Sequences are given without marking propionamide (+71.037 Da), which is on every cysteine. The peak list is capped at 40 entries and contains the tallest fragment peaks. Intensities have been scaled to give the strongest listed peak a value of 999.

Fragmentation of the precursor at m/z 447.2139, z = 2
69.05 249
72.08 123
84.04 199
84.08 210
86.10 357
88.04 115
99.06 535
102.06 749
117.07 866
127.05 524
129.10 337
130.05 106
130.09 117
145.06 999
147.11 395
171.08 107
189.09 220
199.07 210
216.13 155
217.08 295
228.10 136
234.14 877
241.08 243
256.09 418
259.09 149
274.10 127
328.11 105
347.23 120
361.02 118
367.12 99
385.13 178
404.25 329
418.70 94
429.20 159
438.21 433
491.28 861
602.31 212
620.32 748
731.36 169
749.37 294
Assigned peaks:
mz,ion
147.11,y1
234.14,y2
347.23,y3
404.25,y4
491.28,y5
620.32,y6
749.37,y7
418.70,y8++
145.06,b2
274.10,b3
129.10,y1-H2O
130.09,y1-NH3
216.13,y2-H2O
602.31,y6-H2O
731.36,y7-H2O
127.05,b2-H2O
256.09,b3-H2O
385.13,b4-H2O
117.07,a2
438.21,precursor-H2O++
189.09,int(SE-CO)
199.07,int(SE-H2O)
217.08,int(SE)
241.08,int(EE-H2O)
259.09,int(EE)
84.04,imm. E-H2O
84.08,imm. K-NH3
86.10,imm. L/I
102.06,imm. E
Best match: GSEESGLSK
Match confidence: secure, 99%
Calculated monoisotopic mass: 892.4138 Da
Intensity explained: 85%
Organism: Bos taurus
Measured neutral mass: 892.413 Da

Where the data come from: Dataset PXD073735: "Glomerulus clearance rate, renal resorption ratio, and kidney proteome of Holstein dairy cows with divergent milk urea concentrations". Organism: Bos taurus. Experimental condition: strain: German Holstein; material: kidney cortex and medulla; medium: total mixed ration, 15% crude protein. Proteins were cut into peptides with trypsin. Measured on Q Exactive HF.